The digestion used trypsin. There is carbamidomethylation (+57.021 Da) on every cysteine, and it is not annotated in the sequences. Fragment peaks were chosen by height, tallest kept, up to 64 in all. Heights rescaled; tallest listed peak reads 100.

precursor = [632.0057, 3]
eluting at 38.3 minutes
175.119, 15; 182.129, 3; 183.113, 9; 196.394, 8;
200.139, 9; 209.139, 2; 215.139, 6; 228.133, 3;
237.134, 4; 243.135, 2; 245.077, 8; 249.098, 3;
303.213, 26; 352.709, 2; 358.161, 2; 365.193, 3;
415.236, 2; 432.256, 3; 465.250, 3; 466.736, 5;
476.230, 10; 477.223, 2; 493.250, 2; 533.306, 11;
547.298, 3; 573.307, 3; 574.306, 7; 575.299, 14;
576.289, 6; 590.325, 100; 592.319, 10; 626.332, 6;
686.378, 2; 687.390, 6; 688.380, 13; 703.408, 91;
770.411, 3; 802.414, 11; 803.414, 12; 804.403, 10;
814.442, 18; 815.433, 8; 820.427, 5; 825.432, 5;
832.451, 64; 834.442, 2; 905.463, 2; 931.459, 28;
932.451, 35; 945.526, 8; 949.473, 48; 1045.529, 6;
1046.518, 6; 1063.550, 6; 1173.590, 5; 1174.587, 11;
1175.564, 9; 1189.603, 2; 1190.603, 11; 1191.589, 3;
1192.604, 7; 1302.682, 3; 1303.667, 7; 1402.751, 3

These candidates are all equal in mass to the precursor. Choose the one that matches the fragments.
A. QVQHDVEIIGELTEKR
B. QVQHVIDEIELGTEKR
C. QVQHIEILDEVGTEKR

B

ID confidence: 99%
Labelled peaks: 175.119 -> y1, 303.213 -> y2, 432.256 -> y3, 533.306 -> y4, 590.325 -> y5, 703.408 -> y6, 832.451 -> y7, 945.526 -> y8, 1189.603 -> y10, 1302.682 -> y11, 228.133 -> b2, 493.250 -> b4, 592.319 -> b5, 820.427 -> b7, 949.473 -> b8, 1191.589 -> b10, 686.378 -> y6-NH3, 814.442 -> y7-H2O, 825.432 -> y14-NH3 2+, 476.230 -> b4-NH3, 574.306 -> b5-H2O, 687.390 -> b6-H2O, 688.380 -> b6-NH3, 802.414 -> b7-H2O, 931.459 -> b8-H2O, 932.451 -> b8-NH3, 1045.529 -> b9-NH3, 1173.590 -> b10-H2O, 200.139 -> a2, 626.332 -> prec-NH3 3+, 209.139 -> internal HV-CO, 215.139 -> internal EI-CO, 237.134 -> internal HV, 243.135 -> internal EI, 245.077 -> internal DE, 358.161 -> internal IDE, 365.193 -> internal VQH